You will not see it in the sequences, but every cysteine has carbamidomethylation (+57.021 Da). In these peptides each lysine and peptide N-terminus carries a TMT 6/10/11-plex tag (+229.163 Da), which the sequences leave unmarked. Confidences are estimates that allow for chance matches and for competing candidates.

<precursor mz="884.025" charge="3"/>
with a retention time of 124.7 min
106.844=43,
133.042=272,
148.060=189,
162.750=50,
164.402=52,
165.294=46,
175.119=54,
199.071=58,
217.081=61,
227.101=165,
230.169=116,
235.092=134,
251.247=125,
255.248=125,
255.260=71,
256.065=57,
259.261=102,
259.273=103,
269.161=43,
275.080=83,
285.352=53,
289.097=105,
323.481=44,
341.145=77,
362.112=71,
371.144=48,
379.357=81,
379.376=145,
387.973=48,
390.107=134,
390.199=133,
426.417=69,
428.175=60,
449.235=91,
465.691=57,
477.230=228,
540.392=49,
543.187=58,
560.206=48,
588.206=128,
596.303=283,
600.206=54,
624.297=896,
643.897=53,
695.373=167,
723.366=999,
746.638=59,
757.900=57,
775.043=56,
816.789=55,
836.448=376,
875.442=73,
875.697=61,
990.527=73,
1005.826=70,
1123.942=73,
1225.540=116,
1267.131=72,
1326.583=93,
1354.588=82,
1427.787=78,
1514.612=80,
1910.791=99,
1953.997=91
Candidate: CSFVICNDECPENSCQVSSE, 99%
Formula: C102[13C]4H165N28[15N]O42S4
Monoisotopic mass: 2649.0654 Da
Bond coverage: 10 of 19
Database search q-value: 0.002
Protein: ZP domain-containing protein (MGAL_10B052630, A0A8B6FDI6)
Organism: Mytilus galloprovincialis
Observed mass: 2649.053 Da
Specificity: one end was not made by the enzyme
Residues the ladder does not order: C6-D8, P11-S18
What each peak is: 133.042 [Imm-C(cam)]; 148.060 [y1]; 217.081 [y2-18]; 227.101 [int. PE]; 230.169 [cleaved tag]; 235.092 [y2]; 275.080 [int. CN]; 289.097 [int. CQ]; 341.145 [int. PEN]; 362.112 [int. NSC]; 390.107 [int. CND]; 390.199 [b1]; 428.175 [int. PENS]; 449.235 [a2]; 477.230 [b2]; 588.206 [int. PENSC]; 596.303 [a3]; 624.297 [b3]; 695.373 [a4]; 723.366 [b4]; 836.448 [b5]; 1225.540 [b8]; 1354.588 [b9]; 1514.612 [b10]

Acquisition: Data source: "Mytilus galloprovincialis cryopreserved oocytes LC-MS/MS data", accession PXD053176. Species sampled: Mytilus galloprovincialis. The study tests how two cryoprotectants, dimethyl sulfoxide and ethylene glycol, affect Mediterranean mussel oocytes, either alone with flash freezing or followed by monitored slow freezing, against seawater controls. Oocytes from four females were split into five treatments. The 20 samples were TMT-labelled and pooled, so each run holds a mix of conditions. The sample: material: oocytes; multiplexed conditions: seawater control, DMSO 1.5 M, ethylene glycol 1.5 M, each cryoprotectant with flash freezing or monitored slow freezing; fraction: 1. The peptides come from proteins digested with trypsin. The spectra were recorded on LTQ Orbitrap Elite.